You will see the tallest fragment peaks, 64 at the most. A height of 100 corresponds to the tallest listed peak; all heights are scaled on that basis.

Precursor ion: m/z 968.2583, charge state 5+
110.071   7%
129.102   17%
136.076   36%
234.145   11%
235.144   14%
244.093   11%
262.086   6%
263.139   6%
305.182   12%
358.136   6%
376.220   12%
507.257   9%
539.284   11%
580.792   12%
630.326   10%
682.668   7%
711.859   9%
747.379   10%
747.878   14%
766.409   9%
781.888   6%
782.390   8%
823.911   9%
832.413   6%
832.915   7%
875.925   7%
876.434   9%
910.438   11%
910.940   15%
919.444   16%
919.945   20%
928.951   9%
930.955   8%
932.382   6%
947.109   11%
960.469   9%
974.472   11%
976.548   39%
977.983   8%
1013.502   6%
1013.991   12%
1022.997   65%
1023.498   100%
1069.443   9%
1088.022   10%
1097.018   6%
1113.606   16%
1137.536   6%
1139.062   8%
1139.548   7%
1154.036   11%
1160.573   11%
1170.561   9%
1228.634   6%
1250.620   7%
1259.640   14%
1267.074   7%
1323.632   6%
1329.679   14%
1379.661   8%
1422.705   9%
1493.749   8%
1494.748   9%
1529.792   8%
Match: unassigned

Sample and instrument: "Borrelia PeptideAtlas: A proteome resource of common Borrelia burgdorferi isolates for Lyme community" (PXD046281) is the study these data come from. The sample analysed here came from Borreliella burgdorferi. Sample conditions: run type: fraction series; strain: B31-5A4; extract: total proteome, high pH reversed-phase fractionation; fraction: fraction 6.